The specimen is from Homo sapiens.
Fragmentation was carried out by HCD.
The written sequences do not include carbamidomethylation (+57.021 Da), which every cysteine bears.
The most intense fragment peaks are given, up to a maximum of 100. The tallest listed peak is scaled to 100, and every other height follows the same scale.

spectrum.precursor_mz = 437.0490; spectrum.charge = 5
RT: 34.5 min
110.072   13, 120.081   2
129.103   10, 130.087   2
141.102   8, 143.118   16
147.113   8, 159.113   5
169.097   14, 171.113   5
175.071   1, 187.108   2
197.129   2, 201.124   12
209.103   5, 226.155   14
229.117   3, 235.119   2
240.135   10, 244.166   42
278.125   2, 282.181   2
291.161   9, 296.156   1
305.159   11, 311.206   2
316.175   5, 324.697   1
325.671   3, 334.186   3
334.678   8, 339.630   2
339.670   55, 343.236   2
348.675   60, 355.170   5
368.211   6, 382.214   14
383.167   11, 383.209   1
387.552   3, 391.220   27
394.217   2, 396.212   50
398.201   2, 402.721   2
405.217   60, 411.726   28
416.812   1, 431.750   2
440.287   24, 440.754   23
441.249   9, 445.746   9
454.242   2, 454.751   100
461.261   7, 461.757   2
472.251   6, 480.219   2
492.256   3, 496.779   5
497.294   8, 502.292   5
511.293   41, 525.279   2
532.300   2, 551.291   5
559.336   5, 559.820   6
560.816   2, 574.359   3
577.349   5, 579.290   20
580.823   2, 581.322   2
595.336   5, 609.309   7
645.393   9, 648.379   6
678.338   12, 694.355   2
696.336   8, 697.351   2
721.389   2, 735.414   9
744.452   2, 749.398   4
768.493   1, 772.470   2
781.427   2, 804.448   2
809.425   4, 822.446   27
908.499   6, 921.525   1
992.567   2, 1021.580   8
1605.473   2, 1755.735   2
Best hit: RDISHSIVLPAAVSSAHPVPK
Certainty: 0.99
Not ruled out: none close
PTMs: none; Error: +0.9 ppm; Intensity explained: 80%; Protein match: Methionine aminopeptidase 1D, mitochondrial (METAP1D, Q6UB28); Location: 46-66; Precursor neutral mass: 2180.209 Da; Residues whose order the peaks leave open: R1-S4
Assigned peaks: b8 2+ at 454.75 | b6 2+ at 348.68 | b7 2+ at 405.22 | b6-H2O 2+ at 339.67 | b7-H2O 2+ at 396.21 | y2 at 244.17 | b9 2+ at 511.29 | y8 2+ at 411.73 | y8 at 822.45 | y4 at 440.29 | internal AV-CO at 143.12 | internal PA at 169.10 | y2-H2O at 226.16 | imm. H at 110.07 | b6-H2O at 678.34 | internal IS at 201.12 | b5 2+ at 305.16 | internal SSAH at 383.17 | internal PAA at 240.14 | y1-H2O at 129.10 | y7 at 735.41 | b8-H2O 2+ at 445.75 | b6 at 696.34 | internal PA-CO at 141.10 | y1 at 147.11 | b9 at 1021.58 | y9 2+ at 461.26 | b5 at 609.31 | b10 2+ at 559.82 | y7 2+ at 368.21 | y6 at 648.38 | b8 at 908.50 | b4 at 472.25 | y5 at 577.35 | internal AV at 171.11 | internal AH at 209.10 | y10 2+ at 496.78 | b11 2+ at 595.34 | internal VS-CO at 159.11 | b9-H2O 2+ at 502.29 | b7 at 809.43 | y12 3+ at 387.55 | internal DI at 229.12 | internal HPV at 334.19 | y1-NH3 at 130.09 | internal PV at 197.13 | b4-H2O at 454.24 | internal VS at 187.11 | y11 2+ at 532.30 | a7 at 781.43 | internal LPA at 282.18 | y8-H2O 2+ at 402.72 | b17 3+ at 581.32 | y12 2+ at 580.82 | internal HP at 235.12 | y3 at 343.24 | y6 2+ at 324.70 | internal SS at 175.07 | b5-H2O 2+ at 296.16